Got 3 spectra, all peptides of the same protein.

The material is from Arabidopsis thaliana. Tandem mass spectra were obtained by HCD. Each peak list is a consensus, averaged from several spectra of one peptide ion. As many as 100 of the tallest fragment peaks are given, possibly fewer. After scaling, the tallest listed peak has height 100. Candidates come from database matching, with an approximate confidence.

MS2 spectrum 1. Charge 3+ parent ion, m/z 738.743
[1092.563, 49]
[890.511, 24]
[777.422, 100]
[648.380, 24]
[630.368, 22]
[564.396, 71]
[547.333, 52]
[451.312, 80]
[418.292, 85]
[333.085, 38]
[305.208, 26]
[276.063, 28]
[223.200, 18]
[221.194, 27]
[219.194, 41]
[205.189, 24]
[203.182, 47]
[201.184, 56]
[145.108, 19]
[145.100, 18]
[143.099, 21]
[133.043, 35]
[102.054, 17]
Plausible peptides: {"(itraq8)-IETELSDIC(cam)DGILK(itraq8)": "99%"}
Identified fragments:
102.054 → immonium E
133.043 → immonium C(cam)
276.063 → internal-C(cam)D
305.208 → cleaved tag
333.085 → internal-C(cam)DG
418.292 → b1+
451.312 → y1+
547.333 → b2+
564.396 → y2+
630.368 → b3-H2O+
648.380 → b3+
777.422 → b4+
890.511 → b5+
1092.563 → b7+

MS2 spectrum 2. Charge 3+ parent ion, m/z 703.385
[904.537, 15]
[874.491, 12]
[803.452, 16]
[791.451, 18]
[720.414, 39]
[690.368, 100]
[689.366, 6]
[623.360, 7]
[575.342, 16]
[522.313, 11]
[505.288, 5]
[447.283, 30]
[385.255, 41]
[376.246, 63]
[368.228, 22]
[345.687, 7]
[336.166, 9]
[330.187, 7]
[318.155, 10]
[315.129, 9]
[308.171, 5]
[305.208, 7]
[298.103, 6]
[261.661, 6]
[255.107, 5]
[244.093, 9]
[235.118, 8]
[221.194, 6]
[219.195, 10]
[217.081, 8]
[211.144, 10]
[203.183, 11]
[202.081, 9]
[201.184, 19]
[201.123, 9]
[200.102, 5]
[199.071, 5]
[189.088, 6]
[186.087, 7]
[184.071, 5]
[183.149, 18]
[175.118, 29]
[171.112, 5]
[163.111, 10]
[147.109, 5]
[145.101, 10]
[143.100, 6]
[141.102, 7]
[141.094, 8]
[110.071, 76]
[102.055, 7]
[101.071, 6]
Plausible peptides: {"(itraq8)-AAQDIANSELAPTHPIR": "99%"}
Identified fragments:
101.071 → immonium Q
102.055 → immonium E
110.071 → immonium H
175.118 → y1+
183.149 → internal-PI-CO
184.071 → internal-NS-H2O
186.087 → internal-AN
189.088 → internal-SE-CO
199.071 → internal-SE-H2O
200.102 → internal-AQ
202.081 → internal-NS
211.144 → internal-PI
217.081 → internal-SE
235.118 → internal-HP
244.093 → internal-QD
261.661 → y4++
305.208 → cleaved tag
315.129 → internal-AQD
318.155 → internal-PTH-H2O
336.166 → internal-PTH
368.228 → y3-NH3+
376.246 → b1+
385.255 → y3+
447.283 → b2+
505.288 → y4-NH3+
522.313 → y4+
575.342 → b3+
623.360 → y5+
690.368 → b4+
720.414 → y6+
791.451 → y7+
803.452 → b5+
874.491 → b6+
904.537 → y8+

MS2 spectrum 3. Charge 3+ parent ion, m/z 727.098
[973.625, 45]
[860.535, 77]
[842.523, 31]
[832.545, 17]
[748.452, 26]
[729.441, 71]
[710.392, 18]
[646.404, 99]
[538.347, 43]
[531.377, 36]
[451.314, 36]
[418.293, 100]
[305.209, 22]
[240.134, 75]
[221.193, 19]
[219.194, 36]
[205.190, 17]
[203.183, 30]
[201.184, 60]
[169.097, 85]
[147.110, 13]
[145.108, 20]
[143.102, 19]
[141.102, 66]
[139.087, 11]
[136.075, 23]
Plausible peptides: {"(itraq8)-LLDTILVPAAASGDSK(itraq8)": "99%"}
Identified fragments:
141.102 → internal-PA-CO
169.097 → internal-PA
240.134 → internal-PAA
305.209 → cleaved tag
418.293 → b1+
451.314 → y1+
531.377 → b2+
538.347 → y2+
646.404 → b3+
710.392 → y4+
729.441 → b4-H2O+
832.545 → a5+
842.523 → b5-H2O+
860.535 → b5+
973.625 → b6+

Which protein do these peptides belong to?
14-3-3-like protein GF14 chi (GRF1, P42643).

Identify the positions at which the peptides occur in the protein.
IETELSDICDGILK (97-110), LLDTILVPAAASGDSK (111-126), AAQDIANSELAPTHPIR (162-178).

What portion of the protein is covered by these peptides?
18% coverage, from 47 of 267 residues.